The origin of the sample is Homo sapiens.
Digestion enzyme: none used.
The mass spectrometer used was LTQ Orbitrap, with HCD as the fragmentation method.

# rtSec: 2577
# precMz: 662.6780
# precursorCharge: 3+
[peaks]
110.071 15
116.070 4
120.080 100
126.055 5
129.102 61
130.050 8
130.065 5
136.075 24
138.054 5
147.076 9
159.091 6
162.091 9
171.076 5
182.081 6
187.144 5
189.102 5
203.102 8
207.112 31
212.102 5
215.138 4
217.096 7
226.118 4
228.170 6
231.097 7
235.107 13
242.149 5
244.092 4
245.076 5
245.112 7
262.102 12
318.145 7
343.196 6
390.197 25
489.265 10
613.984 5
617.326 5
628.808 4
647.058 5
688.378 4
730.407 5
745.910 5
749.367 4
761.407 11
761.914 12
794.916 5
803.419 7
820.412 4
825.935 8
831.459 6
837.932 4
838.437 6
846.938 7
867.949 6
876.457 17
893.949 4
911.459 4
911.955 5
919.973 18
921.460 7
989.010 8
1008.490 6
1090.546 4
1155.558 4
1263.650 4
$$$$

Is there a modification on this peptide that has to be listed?
No reportable modification.

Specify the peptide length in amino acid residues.
Peptide length = 16 residues.

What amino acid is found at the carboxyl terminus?
It is glutamine (Q).

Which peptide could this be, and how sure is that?
FSTEFQRMKTLQVKDQ (prob. 99%)

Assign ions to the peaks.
{"imm(F)": 120.080, "y1-17": 130.050, "y1": 147.076, "internal TL-28": 187.144, "internal TE-28": 203.102, "a2": 207.112, "internal TL": 215.138, "b2-18": 217.096, "internal VK": 228.170, "internal TE": 231.097, "b2": 235.107, "internal LQ": 242.149, "y2-18": 244.092, "y2-17": 245.076, "y2": 262.102, "b3-18": 318.145, "internal TLQ": 343.196, "y3": 390.197, "y4": 489.265, "y5": 617.326, "b10^2+": 628.808, "y6": 730.407, "y12^2+": 761.407, "y12^2+ iso1": 761.914, "y13^2+": 825.935, "y7": 831.459, "y14-17^2+": 867.949, "y14^2+": 876.457, "b15-18^2+": 911.459, "b15-17^2+": 911.955, "y15^2+": 919.973, "b9": 1155.558}

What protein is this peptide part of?
Macrophage-expressed gene 1 protein (MPEG1, Q2M385), residues 129 to 144.

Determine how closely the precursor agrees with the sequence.
Using the theoretical m/z of 662.6753, one obtains an error of +4.1 ppm.

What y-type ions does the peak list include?
y1, y2, y3, y4, y5, y6, y7, y12, y13, y14 and y15.